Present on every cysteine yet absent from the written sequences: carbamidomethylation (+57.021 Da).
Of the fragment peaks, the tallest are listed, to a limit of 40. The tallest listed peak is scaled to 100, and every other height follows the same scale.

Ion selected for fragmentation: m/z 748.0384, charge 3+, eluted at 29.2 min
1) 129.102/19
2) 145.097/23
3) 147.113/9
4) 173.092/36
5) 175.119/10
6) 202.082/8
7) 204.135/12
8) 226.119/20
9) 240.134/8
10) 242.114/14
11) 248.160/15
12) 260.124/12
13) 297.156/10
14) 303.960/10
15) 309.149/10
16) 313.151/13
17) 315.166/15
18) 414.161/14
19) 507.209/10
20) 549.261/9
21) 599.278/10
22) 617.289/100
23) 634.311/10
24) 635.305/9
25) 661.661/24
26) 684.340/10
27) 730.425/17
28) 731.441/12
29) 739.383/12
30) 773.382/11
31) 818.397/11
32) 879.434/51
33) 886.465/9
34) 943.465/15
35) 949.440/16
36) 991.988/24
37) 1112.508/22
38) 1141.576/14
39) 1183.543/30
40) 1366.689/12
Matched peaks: 147.11 [y1+] | 204.14 [y2+] | 617.29 [y7+] | 309.15 [y7++] | 773.38 [y9+] | 886.47 [y10+] | 879.43 [y19++] | 943.47 [y21++] | 991.99 [y22++] | 661.66 [y22+++] | 173.09 [b2+] | 260.12 [b3+] | 129.10 [y1-H2O+] | 599.28 [y7-H2O+] | 242.11 [b3-H2O+] | 145.10 [a2+] | 202.08 [GSG internal] | 226.12 [PGA internal] | 297.16 [APGA internal] | 313.15 [ASPG internal] | 414.16 [PGSGD internal]
Assignment: TASPGAPGAHSHGLDLGVPGSGDGK
Probability correct: 90%
Not ruled out: none found
Modifications: none; Formula: C94H148N30O34; Theoretical neutral mass: 2241.0774 Da; Bond coverage: 9 of 24; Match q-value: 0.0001; Protein: Uncharacterized protein CXorf49 (CXorf49, A8MYA2); Residues: 26-50

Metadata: Sample source (organism): Homo sapiens. Sample details: strain: RD cell line; EV-A71 strain H; material: cells; medium: DMEM with 2% FBS; treatment: EV-A71 infection + Pien Tze Huang; dose: 20 µg/mL Pien Tze Huang; MOI 0.01; time: 24 h. For digestion, trypsin was used. Instrument and fragmentation method: Q Exactive HF, HCD.